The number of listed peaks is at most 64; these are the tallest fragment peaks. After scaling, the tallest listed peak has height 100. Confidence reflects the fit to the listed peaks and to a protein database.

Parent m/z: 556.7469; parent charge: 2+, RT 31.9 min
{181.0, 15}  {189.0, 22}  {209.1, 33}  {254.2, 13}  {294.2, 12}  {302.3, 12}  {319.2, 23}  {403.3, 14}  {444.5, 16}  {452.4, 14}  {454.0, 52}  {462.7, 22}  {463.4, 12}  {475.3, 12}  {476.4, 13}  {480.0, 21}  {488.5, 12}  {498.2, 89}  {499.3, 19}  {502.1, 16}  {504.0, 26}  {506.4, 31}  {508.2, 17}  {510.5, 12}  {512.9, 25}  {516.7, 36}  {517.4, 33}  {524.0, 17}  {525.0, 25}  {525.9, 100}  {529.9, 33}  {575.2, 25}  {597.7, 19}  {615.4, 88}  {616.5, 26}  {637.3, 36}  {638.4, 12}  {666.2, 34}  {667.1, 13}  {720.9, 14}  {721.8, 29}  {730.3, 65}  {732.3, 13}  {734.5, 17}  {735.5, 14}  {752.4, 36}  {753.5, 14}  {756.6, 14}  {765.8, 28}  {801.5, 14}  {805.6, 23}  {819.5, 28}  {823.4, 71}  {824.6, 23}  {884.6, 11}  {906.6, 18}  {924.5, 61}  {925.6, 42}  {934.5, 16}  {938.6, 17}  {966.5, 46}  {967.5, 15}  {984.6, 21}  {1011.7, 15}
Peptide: no peptide assigned
Neutral mass: 1111.479 Da

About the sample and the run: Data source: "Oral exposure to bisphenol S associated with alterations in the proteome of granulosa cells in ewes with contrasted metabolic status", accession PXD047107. Sampled organism(s): Ovis aries. Conditions of this sample: strain: Ile-de-France; material: granulosa cells from preovulatory follicles; fraction: gel band 1. Protein digestion was performed with trypsin. Mass spectrometer used: LTQ Orbitrap Velos. Fragments were measured at unit resolution, so match them within 0.5 m/z.